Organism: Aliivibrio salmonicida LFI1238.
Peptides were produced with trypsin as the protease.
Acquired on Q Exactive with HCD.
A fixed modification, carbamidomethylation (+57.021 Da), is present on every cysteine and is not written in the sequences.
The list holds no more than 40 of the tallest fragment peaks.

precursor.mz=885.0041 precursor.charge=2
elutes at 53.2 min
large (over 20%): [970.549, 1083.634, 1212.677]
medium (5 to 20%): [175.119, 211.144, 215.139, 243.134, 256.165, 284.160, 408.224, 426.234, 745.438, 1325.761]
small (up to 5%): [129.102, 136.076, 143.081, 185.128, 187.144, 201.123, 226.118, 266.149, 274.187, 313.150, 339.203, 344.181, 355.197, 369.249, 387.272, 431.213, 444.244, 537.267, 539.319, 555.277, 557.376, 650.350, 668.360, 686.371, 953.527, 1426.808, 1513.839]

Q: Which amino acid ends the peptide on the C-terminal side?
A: Arginine, written R.

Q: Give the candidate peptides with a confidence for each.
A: AALSTLELPQGMGLIVR (0.99)

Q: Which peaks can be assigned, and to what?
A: y9 (970.549), y10 (1083.634), y11 (1212.677), b3 (256.165), y12 (1325.761), y1 (175.119), b5-H2O (426.234), LP internal (211.144), y7 (745.438), TL internal (215.139), LE internal (243.134), y13 (1426.808), b7-H2O (668.360), PQ internal (226.118), b2 (143.081), b7 (686.371), y5 (557.376), AL internal (185.128), LS internal (201.123), y9-NH3 (953.527), y14 (1513.839), TL-CO internal (187.144), b6-H2O (539.319), y2 (274.187), y3 (387.272), TLE internal (344.181), b5 (444.244), LPQ internal (339.203), STLE internal (431.213)

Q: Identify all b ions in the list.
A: b2, b3, b5 and b7.